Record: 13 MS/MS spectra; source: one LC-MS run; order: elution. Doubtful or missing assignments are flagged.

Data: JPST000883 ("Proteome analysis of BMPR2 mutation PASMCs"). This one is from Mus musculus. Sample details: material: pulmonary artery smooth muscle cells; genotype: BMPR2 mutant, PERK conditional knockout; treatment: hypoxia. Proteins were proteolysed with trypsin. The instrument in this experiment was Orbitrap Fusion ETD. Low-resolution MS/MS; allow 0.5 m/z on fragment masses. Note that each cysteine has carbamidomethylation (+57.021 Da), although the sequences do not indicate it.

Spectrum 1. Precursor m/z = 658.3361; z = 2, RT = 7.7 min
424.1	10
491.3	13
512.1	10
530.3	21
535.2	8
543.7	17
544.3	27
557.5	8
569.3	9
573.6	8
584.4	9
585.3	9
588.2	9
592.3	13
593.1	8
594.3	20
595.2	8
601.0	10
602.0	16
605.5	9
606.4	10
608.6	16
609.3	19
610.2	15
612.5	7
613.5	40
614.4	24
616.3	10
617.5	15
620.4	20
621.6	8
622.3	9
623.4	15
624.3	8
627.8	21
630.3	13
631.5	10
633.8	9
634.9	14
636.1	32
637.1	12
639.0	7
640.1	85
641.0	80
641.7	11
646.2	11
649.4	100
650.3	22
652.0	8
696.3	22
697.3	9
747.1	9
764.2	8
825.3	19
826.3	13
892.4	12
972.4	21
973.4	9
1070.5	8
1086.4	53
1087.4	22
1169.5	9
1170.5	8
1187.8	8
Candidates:
1. TKNFESGKNYK, 99%
Chemical formula: C58H90N16O19; Protein: Synaptosomal-associated protein 23 (Snap23, O09044); Neutral mass: 1314.658 Da
Fragment assignments:
424.1	10	y_3
491.3	13	b_4
512.1	10	?
530.3	21	?
535.2	8	y_4-17
543.7	17	y_9^2
544.3	27	?
557.5	8	?
569.3	9	?
573.6	8	?
584.4	9	?
585.3	9	?
588.2	9	?
592.3	13	y_5-17 or a_5
593.1	8	?
594.3	20	?
595.2	8	?
601.0	10	?
602.0	16	?
605.5	9	?
606.4	10	?
608.6	16	?
609.3	19	y_5
610.2	15	?
612.5	7	?
613.5	40	?
614.4	24	?
616.3	10	?
617.5	15	?
620.4	20	b_5
621.6	8	b_5+i
622.3	9	?
623.4	15	?
624.3	8	?
627.8	21	?
630.3	13	?
631.5	10	?
633.8	9	?
634.9	14	?
636.1	32	?
637.1	12	?
639.0	7	?
640.1	85	?
641.0	80	?
641.7	11	?
646.2	11	?
649.4	100	precursor-18^2
650.3	22	?
652.0	8	?
696.3	22	y_6
697.3	9	y_6+i
747.1	9	?
764.2	8	b_7
825.3	19	y_7
826.3	13	?
892.4	12	b_8
972.4	21	y_8
973.4	9	y_8+i
1070.5	8	?
1086.4	53	y_9
1087.4	22	y_9+i
1169.5	9	b_10
1170.5	8	b_10+i
1187.8	8	?

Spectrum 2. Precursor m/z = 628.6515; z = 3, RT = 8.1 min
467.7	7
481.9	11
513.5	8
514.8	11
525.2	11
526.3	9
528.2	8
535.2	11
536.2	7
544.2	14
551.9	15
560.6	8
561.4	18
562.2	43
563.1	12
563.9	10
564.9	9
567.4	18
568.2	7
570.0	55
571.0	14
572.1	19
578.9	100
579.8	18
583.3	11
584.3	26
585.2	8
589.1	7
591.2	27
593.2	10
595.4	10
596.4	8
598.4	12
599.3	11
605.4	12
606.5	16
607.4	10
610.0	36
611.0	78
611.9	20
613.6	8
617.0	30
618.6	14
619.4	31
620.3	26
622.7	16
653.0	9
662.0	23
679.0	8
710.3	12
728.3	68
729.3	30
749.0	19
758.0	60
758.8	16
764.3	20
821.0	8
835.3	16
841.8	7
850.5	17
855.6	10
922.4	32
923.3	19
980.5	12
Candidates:
1. LAGKGTAEPHSASDAGMKR, 99%
Chemical formula: C77H130N26O27S; Protein: Lysophosphatidylserine lipase ABHD12 (Abhd12, Q99LR1); Neutral mass: 1882.933 Da
Fragment assignments:
467.7	7	?
481.9	11	b_10^2
513.5	8	?
514.8	11	?
525.2	11	b_11^2
526.3	9	?
528.2	8	b_6
535.2	11	?
536.2	7	?
544.2	14	?
551.9	15	?
560.6	8	?
561.4	18	?
562.2	43	y_5
563.1	12	y_5+i
563.9	10	?
564.9	9	?
567.4	18	?
568.2	7	?
570.0	55	?
571.0	14	?
572.1	19	?
578.9	100	y_11^2
579.8	18	?
583.3	11	?
584.3	26	?
585.2	8	?
589.1	7	?
591.2	27	?
593.2	10	?
595.4	10	?
596.4	8	?
598.4	12	?
599.3	11	?
605.4	12	?
606.5	16	?
607.4	10	?
610.0	36	?
611.0	78	?
611.9	20	?
613.6	8	?
617.0	30	?
618.6	14	?
619.4	31	?
620.3	26	?
622.7	16	?
653.0	9	?
662.0	23	b_14^2
679.0	8	y_13^2
710.3	12	b_8-18
728.3	68	b_8
729.3	30	?
749.0	19	?
758.0	60	y_15^2
758.8	16	?
764.3	20	y_7
821.0	8	?
835.3	16	y_8
841.8	7	?
850.5	17	y_17^2
855.6	10	b_18^2
922.4	32	y_9
923.3	19	y_9+i
980.5	12	?

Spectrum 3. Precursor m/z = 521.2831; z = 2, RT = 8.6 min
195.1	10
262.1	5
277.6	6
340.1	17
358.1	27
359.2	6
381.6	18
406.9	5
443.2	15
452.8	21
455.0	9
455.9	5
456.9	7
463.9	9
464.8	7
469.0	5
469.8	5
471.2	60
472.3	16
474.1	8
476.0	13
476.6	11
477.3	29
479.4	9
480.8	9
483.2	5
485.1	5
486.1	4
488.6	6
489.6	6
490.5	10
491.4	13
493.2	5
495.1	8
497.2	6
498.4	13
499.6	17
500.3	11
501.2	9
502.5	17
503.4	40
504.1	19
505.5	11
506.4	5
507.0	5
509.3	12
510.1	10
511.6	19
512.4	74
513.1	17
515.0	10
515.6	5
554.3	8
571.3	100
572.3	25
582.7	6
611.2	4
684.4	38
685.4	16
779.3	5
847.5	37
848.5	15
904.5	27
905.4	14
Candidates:
1. HGYIPGKNR, 99%
Chemical formula: C46H72N16O12; Protein: Coronin-1C (Coro1c, Q9WUM4); Neutral mass: 1040.552 Da
Fragment assignments:
195.1	10	b_2
262.1	5	?
277.6	6	?
340.1	17	b_3-18
358.1	27	b_3
359.2	6	b_3+i
381.6	18	?
406.9	5	?
443.2	15	a_4
452.8	21	y_8^2
455.0	9	?
455.9	5	?
456.9	7	?
463.9	9	?
464.8	7	?
469.0	5	?
469.8	5	?
471.2	60	b_4
472.3	16	b_4+i
474.1	8	?
476.0	13	?
476.6	11	?
477.3	29	?
479.4	9	?
480.8	9	?
483.2	5	?
485.1	5	?
486.1	4	?
488.6	6	?
489.6	6	?
490.5	10	?
491.4	13	?
493.2	5	?
495.1	8	?
497.2	6	?
498.4	13	?
499.6	17	?
500.3	11	?
501.2	9	?
502.5	17	?
503.4	40	?
504.1	19	?
505.5	11	?
506.4	5	?
507.0	5	?
509.3	12	?
510.1	10	?
511.6	19	?
512.4	74	precursor-18^2
513.1	17	?
515.0	10	?
515.6	5	?
554.3	8	y_5-17
571.3	100	y_5
572.3	25	y_5+i
582.7	6	?
611.2	4	?
684.4	38	y_6
685.4	16	y_6+i
779.3	5	?
847.5	37	y_7
848.5	15	y_7+i
904.5	27	y_8
905.4	14	y_8+i

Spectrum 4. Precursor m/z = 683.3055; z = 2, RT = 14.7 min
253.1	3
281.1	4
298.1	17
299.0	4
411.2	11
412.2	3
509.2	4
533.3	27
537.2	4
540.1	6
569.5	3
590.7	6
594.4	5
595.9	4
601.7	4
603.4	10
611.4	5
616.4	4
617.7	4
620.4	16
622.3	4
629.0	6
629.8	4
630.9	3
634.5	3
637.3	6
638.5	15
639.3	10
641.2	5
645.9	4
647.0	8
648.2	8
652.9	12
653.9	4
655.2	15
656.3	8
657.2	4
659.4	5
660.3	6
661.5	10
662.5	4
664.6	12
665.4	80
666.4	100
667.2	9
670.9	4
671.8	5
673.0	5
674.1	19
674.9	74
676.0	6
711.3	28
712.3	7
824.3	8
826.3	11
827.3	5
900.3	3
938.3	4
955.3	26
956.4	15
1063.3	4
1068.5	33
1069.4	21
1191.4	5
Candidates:
1. CHLEDNMYKR, 99%
Chemical formula: C56H88N18O18S2; Protein: Integrin beta-2 (Itgb2, P11835); Neutral mass: 1364.596 Da
Fragment assignments:
253.1	3	?
281.1	4	?
298.1	17	b_2
299.0	4	?
411.2	11	b_3
412.2	3	b_3+i
509.2	4	?
533.3	27	?
537.2	4	?
540.1	6	b_4
569.5	3	?
590.7	6	?
594.4	5	?
595.9	4	?
601.7	4	?
603.4	10	y_9^2
611.4	5	?
616.4	4	?
617.7	4	?
620.4	16	?
622.3	4	?
629.0	6	?
629.8	4	?
630.9	3	?
634.5	3	?
637.3	6	b_5-18
638.5	15	?
639.3	10	?
641.2	5	?
645.9	4	?
647.0	8	?
648.2	8	?
652.9	12	?
653.9	4	?
655.2	15	b_5
656.3	8	b_5+i
657.2	4	?
659.4	5	?
660.3	6	?
661.5	10	?
662.5	4	?
664.6	12	?
665.4	80	?
666.4	100	?
667.2	9	?
670.9	4	?
671.8	5	?
673.0	5	?
674.1	19	precursor-18^2
674.9	74	?
676.0	6	?
711.3	28	y_5
712.3	7	y_5+i
824.3	8	?
826.3	11	y_6
827.3	5	y_6+i
900.3	3	b_7
938.3	4	y_7-17
955.3	26	y_7
956.4	15	y_7+i
1063.3	4	b_8
1068.5	33	y_8
1069.4	21	y_8+i
1191.4	5	b_9

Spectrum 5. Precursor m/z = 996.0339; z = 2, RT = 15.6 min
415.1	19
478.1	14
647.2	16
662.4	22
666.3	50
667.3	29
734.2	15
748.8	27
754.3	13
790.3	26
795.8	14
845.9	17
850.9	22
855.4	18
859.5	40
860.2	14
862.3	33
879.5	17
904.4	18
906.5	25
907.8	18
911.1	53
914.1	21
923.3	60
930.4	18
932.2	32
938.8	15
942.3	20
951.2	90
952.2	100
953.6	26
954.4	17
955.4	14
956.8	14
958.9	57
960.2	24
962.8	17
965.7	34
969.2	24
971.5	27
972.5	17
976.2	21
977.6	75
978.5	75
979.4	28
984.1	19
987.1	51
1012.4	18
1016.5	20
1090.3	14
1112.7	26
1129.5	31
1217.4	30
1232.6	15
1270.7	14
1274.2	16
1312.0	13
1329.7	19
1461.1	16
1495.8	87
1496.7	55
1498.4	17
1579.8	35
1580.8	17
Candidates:
1. VASTHPQSAHISIHIHQK, 99%
Chemical formula: C87H139N29O25; Protein: Transmembrane protein 176B (Tmem176b, Q9R1Q6); Neutral mass: 1990.053 Da
Fragment assignments:
415.1	19	?
478.1	14	?
647.2	16	?
662.4	22	y_5
666.3	50	?
667.3	29	?
734.2	15	?
748.8	27	?
754.3	13	?
790.3	26	b_8-18
795.8	14	?
845.9	17	?
850.9	22	?
855.4	18	?
859.5	40	?
860.2	14	?
862.3	33	y_7 or b_9-17
879.5	17	b_9
904.4	18	?
906.5	25	?
907.8	18	?
911.1	53	y_16^2
914.1	21	?
923.3	60	?
930.4	18	?
932.2	32	?
938.8	15	?
942.3	20	?
951.2	90	?
952.2	100	?
953.6	26	?
954.4	17	?
955.4	14	?
956.8	14	?
958.9	57	?
960.2	24	?
962.8	17	?
965.7	34	?
969.2	24	?
971.5	27	?
972.5	17	?
976.2	21	?
977.6	75	?
978.5	75	?
979.4	28	?
984.1	19	?
987.1	51	precursor-18^2
1012.4	18	?
1016.5	20	b_10
1090.3	14	?
1112.7	26	y_9
1129.5	31	b_11
1217.4	30	?
1232.6	15	?
1270.7	14	y_11
1274.2	16	?
1312.0	13	?
1329.7	19	b_13
1461.1	16	?
1495.8	87	y_13
1496.7	55	y_13+i
1498.4	17	?
1579.8	35	b_15
1580.8	17	b_15+i

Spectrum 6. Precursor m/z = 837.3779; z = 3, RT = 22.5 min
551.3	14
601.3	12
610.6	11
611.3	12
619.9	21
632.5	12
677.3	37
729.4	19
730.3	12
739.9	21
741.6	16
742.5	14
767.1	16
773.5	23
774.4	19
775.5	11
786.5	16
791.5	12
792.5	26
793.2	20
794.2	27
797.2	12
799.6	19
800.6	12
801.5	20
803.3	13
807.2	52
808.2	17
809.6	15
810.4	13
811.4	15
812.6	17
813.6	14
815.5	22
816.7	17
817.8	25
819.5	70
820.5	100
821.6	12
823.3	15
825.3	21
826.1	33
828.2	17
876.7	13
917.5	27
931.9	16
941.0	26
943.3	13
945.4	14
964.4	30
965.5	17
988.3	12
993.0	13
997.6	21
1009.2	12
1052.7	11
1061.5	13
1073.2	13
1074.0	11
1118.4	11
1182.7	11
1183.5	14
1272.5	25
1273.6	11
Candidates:
1. CDLEIQANGRDHHTADLCQEK, 90%
Chemical formula: C100H160N34O38S2; Protein: Protein-glutamine gamma-glutamyltransferase 2 (Tgm2, P21981); Neutral mass: 2509.112 Da
Fragment assignments:
551.3	14	?
601.3	12	?
610.6	11	?
611.3	12	?
619.9	21	y_10^2
632.5	12	?
677.3	37	y_5
729.4	19	?
730.3	12	?
739.9	21	?
741.6	16	?
742.5	14	?
767.1	16	?
773.5	23	?
774.4	19	?
775.5	11	?
786.5	16	?
791.5	12	?
792.5	26	y_6
793.2	20	?
794.2	27	?
797.2	12	?
799.6	19	?
800.6	12	?
801.5	20	?
803.3	13	?
807.2	52	?
808.2	17	?
809.6	15	?
810.4	13	?
811.4	15	?
812.6	17	?
813.6	14	?
815.5	22	?
816.7	17	?
817.8	25	?
819.5	70	?
820.5	100	?
821.6	12	?
823.3	15	?
825.3	21	?
826.1	33	?
828.2	17	?
876.7	13	?
917.5	27	b_16^2
931.9	16	?
941.0	26	?
943.3	13	?
945.4	14	?
964.4	30	y_8
965.5	17	y_8+i
988.3	12	?
993.0	13	?
997.6	21	?
1009.2	12	?
1052.7	11	?
1061.5	13	y_18^2
1073.2	13	?
1074.0	11	?
1118.4	11	y_19^2 or b_19^2
1182.7	11	b_20^2
1183.5	14	?
1272.5	25	b_11
1273.6	11	b_11+i

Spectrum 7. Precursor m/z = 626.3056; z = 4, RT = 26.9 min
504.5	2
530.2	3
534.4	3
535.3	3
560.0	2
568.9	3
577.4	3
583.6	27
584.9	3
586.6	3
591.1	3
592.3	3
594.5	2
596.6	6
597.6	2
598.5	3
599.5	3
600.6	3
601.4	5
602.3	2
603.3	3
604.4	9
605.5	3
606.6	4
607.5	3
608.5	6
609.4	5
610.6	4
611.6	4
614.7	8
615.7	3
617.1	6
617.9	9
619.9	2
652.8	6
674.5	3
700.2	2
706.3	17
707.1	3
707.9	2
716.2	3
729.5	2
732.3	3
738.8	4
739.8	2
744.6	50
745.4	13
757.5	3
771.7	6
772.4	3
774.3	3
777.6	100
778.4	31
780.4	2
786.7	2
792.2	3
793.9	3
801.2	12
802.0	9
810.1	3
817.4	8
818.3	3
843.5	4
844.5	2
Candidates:
1. TAVDCGAVKHCQQMVWSKPTAK, 80%
Neutral mass: 2501.193 Da
Fragment assignments:
504.5	2	?
530.2	3	?
534.4	3	?
535.3	3	?
560.0	2	?
568.9	3	?
577.4	3	?
583.6	27	?
584.9	3	?
586.6	3	?
591.1	3	?
592.3	3	?
594.5	2	?
596.6	6	?
597.6	2	?
598.5	3	?
599.5	3	?
600.6	3	?
601.4	5	?
602.3	2	?
603.3	3	?
604.4	9	?
605.5	3	?
606.6	4	?
607.5	3	?
608.5	6	?
609.4	5	?
610.6	4	?
611.6	4	?
614.7	8	?
615.7	3	?
617.1	6	?
617.9	9	?
619.9	2	?
652.8	6	?
674.5	3	?
700.2	2	?
706.3	17	y_18^3
707.1	3	?
707.9	2	?
716.2	3	?
729.5	2	?
732.3	3	?
738.8	4	?
739.8	2	?
744.6	50	y_19^3
745.4	13	?
757.5	3	?
771.7	6	?
772.4	3	?
774.3	3	b_8
777.6	100	y_20^3
778.4	31	?
780.4	2	?
786.7	2	?
792.2	3	?
793.9	3	?
801.2	12	y_13^2 or y_21^3
802.0	9	?
810.1	3	?
817.4	8	?
818.3	3	?
843.5	4	?
844.5	2	?

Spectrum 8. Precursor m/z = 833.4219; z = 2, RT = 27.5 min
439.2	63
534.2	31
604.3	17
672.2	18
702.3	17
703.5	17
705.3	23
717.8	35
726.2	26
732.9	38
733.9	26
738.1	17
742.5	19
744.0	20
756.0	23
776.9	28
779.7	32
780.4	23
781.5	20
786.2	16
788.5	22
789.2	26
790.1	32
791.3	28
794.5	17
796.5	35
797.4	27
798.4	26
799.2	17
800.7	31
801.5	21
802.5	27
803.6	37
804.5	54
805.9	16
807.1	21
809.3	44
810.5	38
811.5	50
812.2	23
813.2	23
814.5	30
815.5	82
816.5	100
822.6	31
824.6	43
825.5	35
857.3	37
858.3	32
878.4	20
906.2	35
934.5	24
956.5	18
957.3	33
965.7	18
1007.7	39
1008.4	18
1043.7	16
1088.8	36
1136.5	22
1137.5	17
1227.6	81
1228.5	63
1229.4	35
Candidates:
1. LGTVVHSDRFDTYR, 90%
Chemical formula: C73H112N22O23; Protein: Cell migration-inducing and hyaluronan-binding protein (Cemip, Q8BI06); Neutral mass: 1664.829 Da
Fragment assignments:
439.2	63	y_3
534.2	31	?
604.3	17	?
672.2	18	?
702.3	17	?
703.5	17	?
705.3	23	?
717.8	35	?
726.2	26	?
732.9	38	?
733.9	26	?
738.1	17	?
742.5	19	?
744.0	20	?
756.0	23	?
776.9	28	y_13^2
779.7	32	?
780.4	23	?
781.5	20	?
786.2	16	?
788.5	22	?
789.2	26	?
790.1	32	?
791.3	28	b_8-18
794.5	17	?
796.5	35	?
797.4	27	?
798.4	26	?
799.2	17	?
800.7	31	?
801.5	21	?
802.5	27	?
803.6	37	?
804.5	54	?
805.9	16	?
807.1	21	?
809.3	44	b_8
810.5	38	?
811.5	50	?
812.2	23	?
813.2	23	?
814.5	30	?
815.5	82	?
816.5	100	?
822.6	31	?
824.6	43	precursor-18^2
825.5	35	?
857.3	37	y_6
858.3	32	?
878.4	20	?
906.2	35	?
934.5	24	?
956.5	18	?
957.3	33	?
965.7	18	?
1007.7	39	?
1008.4	18	?
1043.7	16	?
1088.8	36	?
1136.5	22	?
1137.5	17	?
1227.6	81	b_11
1228.5	63	b_11+i
1229.4	35	?

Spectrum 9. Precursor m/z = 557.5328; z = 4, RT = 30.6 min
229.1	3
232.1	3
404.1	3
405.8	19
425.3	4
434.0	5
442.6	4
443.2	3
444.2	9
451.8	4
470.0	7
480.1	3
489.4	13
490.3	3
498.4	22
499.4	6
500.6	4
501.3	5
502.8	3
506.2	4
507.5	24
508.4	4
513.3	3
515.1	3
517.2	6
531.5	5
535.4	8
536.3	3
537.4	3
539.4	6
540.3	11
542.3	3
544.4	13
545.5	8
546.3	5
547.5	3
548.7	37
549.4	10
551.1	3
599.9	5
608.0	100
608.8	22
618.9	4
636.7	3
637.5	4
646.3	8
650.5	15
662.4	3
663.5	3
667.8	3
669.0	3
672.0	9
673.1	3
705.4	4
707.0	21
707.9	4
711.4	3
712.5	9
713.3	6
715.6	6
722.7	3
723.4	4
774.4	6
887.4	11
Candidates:
1. SAHGTLGSSSQPLFEPQAEKR, 90%
Chemical formula: C95H151N29O33; Protein: Solute carrier organic anion transporter family member 4A1 (Slco4a1, Q8K078); Neutral mass: 2226.102 Da
Fragment assignments:
229.1	3	?
232.1	3	?
404.1	3	?
405.8	19	y_10^3
425.3	4	?
434.0	5	?
442.6	4	?
443.2	3	?
444.2	9	?
451.8	4	?
470.0	7	?
480.1	3	?
489.4	13	?
490.3	3	?
498.4	22	b_11-18^2
499.4	6	?
500.6	4	?
501.3	5	?
502.8	3	?
506.2	4	?
507.5	24	b_11^2
508.4	4	?
513.3	3	?
515.1	3	?
517.2	6	?
531.5	5	?
535.4	8	y_14^3
536.3	3	?
537.4	3	?
539.4	6	?
540.3	11	?
542.3	3	?
544.4	13	?
545.5	8	?
546.3	5	?
547.5	3	?
548.7	37	y_15-18^3 or y_15-17^3
549.4	10	b_6-18
551.1	3	?
599.9	5	?
608.0	100	y_10^2
608.8	22	?
618.9	4	?
636.7	3	?
637.5	4	?
646.3	8	?
650.5	15	?
662.4	3	?
663.5	3	?
667.8	3	?
669.0	3	?
672.0	9	y_11^2
673.1	3	?
705.4	4	?
707.0	21	?
707.9	4	?
711.4	3	?
712.5	9	?
713.3	6	?
715.6	6	?
722.7	3	?
723.4	4	?
774.4	6	?
887.4	11	y_16^2

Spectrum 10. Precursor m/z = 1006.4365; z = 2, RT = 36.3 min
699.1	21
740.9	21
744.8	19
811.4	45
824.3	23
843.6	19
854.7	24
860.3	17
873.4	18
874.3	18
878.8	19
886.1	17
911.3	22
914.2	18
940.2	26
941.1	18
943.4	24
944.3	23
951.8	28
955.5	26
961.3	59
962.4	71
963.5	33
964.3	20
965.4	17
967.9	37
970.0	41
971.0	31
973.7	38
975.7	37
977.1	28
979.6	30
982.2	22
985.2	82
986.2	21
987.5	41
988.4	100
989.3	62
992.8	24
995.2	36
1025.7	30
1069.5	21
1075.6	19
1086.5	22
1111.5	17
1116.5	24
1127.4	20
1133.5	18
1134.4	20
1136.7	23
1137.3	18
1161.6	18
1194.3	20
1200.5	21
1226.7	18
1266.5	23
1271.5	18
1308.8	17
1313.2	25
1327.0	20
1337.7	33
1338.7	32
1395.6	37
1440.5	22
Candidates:
1. ESSSPESFGTEEGDEPSLK, 90%
Chemical formula: C83H126N20O38; Protein: E3 ubiquitin-protein ligase MGRN1 (Mgrn1, Q9D074); Neutral mass: 2010.858 Da
Fragment assignments:
699.1	21	?
740.9	21	?
744.8	19	?
811.4	45	y_15^2
824.3	23	?
843.6	19	?
854.7	24	?
860.3	17	?
873.4	18	?
874.3	18	?
878.8	19	?
886.1	17	?
911.3	22	?
914.2	18	?
940.2	26	?
941.1	18	?
943.4	24	?
944.3	23	?
951.8	28	?
955.5	26	?
961.3	59	?
962.4	71	?
963.5	33	?
964.3	20	?
965.4	17	?
967.9	37	?
970.0	41	?
971.0	31	?
973.7	38	?
975.7	37	?
977.1	28	?
979.6	30	?
982.2	22	?
985.2	82	?
986.2	21	?
987.5	41	?
988.4	100	?
989.3	62	?
992.8	24	?
995.2	36	?
1025.7	30	?
1069.5	21	?
1075.6	19	?
1086.5	22	y_10-18
1111.5	17	?
1116.5	24	?
1127.4	20	?
1133.5	18	?
1134.4	20	?
1136.7	23	?
1137.3	18	?
1161.6	18	y_11
1194.3	20	?
1200.5	21	?
1226.7	18	?
1266.5	23	?
1271.5	18	?
1308.8	17	?
1313.2	25	?
1327.0	20	?
1337.7	33	?
1338.7	32	?
1395.6	37	y_13
1440.5	22	?

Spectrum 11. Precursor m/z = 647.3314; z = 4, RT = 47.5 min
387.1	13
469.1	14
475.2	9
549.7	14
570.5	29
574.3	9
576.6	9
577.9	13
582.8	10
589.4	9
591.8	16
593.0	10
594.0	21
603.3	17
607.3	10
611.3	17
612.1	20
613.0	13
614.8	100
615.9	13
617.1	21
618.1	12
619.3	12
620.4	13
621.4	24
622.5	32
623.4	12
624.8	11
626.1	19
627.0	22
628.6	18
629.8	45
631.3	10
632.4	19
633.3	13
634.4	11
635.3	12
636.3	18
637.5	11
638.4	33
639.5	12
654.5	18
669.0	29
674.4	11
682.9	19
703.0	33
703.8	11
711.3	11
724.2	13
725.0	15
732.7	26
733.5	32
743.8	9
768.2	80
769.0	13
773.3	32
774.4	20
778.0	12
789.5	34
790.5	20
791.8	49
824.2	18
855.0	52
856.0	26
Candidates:
1. TIHRETGSGGWPNGLTVDYLEKR, 80%
Neutral mass: 2585.296 Da
Fragment assignments:
387.1	13	?
469.1	14	?
475.2	9	?
549.7	14	?
570.5	29	?
574.3	9	?
576.6	9	?
577.9	13	?
582.8	10	?
589.4	9	?
591.8	16	b_11^2
593.0	10	?
594.0	21	?
603.3	17	?
607.3	10	?
611.3	17	?
612.1	20	?
613.0	13	?
614.8	100	?
615.9	13	?
617.1	21	?
618.1	12	?
619.3	12	?
620.4	13	?
621.4	24	?
622.5	32	?
623.4	12	?
624.8	11	?
626.1	19	?
627.0	22	?
628.6	18	?
629.8	45	?
631.3	10	?
632.4	19	?
633.3	13	?
634.4	11	?
635.3	12	?
636.3	18	?
637.5	11	?
638.4	33	?
639.5	12	?
654.5	18	y_11^2
669.0	29	?
674.4	11	?
682.9	19	?
703.0	33	y_12^2
703.8	11	?
711.3	11	?
724.2	13	?
725.0	15	?
732.7	26	?
733.5	32	?
743.8	9	?
768.2	80	?
769.0	13	?
773.3	32	?
774.4	20	?
778.0	12	?
789.5	34	?
790.5	20	?
791.8	49	y_21^3
824.2	18	?
855.0	52	?
856.0	26	?

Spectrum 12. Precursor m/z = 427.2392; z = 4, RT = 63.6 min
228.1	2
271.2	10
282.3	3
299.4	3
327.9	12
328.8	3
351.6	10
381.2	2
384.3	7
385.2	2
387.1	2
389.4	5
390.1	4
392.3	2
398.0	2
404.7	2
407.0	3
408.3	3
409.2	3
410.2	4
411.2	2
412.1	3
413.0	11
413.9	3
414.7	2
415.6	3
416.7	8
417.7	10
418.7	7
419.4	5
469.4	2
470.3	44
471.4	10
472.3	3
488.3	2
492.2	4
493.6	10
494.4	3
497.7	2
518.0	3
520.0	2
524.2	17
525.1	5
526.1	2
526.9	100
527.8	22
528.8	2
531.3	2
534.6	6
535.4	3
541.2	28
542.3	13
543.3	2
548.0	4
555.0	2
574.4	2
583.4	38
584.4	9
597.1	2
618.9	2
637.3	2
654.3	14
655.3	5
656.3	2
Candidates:
1. NLNQALLDLHALGSAR, 99%
Chemical formula: C73H124N24O23; Neutral mass: 1704.928 Da
Fragment assignments:
228.1	2	?
271.2	10	b_5^2
282.3	3	?
299.4	3	?
327.9	12	b_6^2
328.8	3	?
351.6	10	y_10^3
381.2	2	?
384.3	7	?
385.2	2	?
387.1	2	?
389.4	5	?
390.1	4	y_4
392.3	2	?
398.0	2	?
404.7	2	?
407.0	3	?
408.3	3	?
409.2	3	?
410.2	4	?
411.2	2	?
412.1	3	?
413.0	11	y_8^2 or y_12^3
413.9	3	?
414.7	2	?
415.6	3	?
416.7	8	?
417.7	10	?
418.7	7	?
419.4	5	?
469.4	2	?
470.3	44	y_9^2
471.4	10	?
472.3	3	?
488.3	2	?
492.2	4	?
493.6	10	y_14^3
494.4	3	?
497.7	2	?
518.0	3	?
520.0	2	?
524.2	17	b_5-17
525.1	5	b_5-17+i
526.1	2	?
526.9	100	y_10^2
527.8	22	?
528.8	2	?
531.3	2	?
534.6	6	?
535.4	3	?
541.2	28	b_5
542.3	13	b_5+i
543.3	2	?
548.0	4	?
555.0	2	?
574.4	2	?
583.4	38	y_11^2
584.4	9	?
597.1	2	?
618.9	2	?
637.3	2	?
654.3	14	b_6
655.3	5	b_6+i
656.3	2	?

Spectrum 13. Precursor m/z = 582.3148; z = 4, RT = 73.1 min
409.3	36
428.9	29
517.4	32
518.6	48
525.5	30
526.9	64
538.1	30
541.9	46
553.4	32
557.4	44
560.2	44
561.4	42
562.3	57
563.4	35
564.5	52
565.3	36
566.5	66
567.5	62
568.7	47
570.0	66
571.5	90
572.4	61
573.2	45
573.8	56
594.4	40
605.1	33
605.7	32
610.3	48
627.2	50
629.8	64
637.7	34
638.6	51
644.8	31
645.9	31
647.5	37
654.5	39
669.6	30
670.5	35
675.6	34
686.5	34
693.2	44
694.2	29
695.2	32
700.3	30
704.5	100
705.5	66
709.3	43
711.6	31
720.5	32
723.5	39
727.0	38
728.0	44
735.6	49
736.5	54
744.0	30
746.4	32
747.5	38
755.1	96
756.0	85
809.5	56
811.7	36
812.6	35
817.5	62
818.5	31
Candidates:
1. VKDVYVITDQIPVFVTM(ox)SQK, 90%
Chemical formula: C106H172N24O32S; Protein: Transmembrane glycoprotein NMB (Gpnmb, Q99P91); Neutral mass: 2325.230 Da
Fragment assignments:
409.3	36	?
428.9	29	y_7^2
517.4	32	?
518.6	48	?
525.5	30	?
526.9	64	?
538.1	30	?
541.9	46	?
553.4	32	?
557.4	44	?
560.2	44	?
561.4	42	?
562.3	57	?
563.4	35	?
564.5	52	?
565.3	36	?
566.5	66	?
567.5	62	?
568.7	47	?
570.0	66	?
571.5	90	?
572.4	61	?
573.2	45	?
573.8	56	?
594.4	40	?
605.1	33	?
605.7	32	?
610.3	48	y_5
627.2	50	?
629.8	64	?
637.7	34	?
638.6	51	?
644.8	31	?
645.9	31	?
647.5	37	y_11^2
654.5	39	?
669.6	30	?
670.5	35	?
675.6	34	?
686.5	34	?
693.2	44	?
694.2	29	?
695.2	32	?
700.3	30	?
704.5	100	b_6
705.5	66	?
709.3	43	y_6
711.6	31	?
720.5	32	?
723.5	39	?
727.0	38	?
728.0	44	?
735.6	49	?
736.5	54	?
744.0	30	?
746.4	32	?
747.5	38	?
755.1	96	?
756.0	85	?
809.5	56	b_14^2
811.7	36	?
812.6	35	?
817.5	62	b_7
818.5	31	b_7+i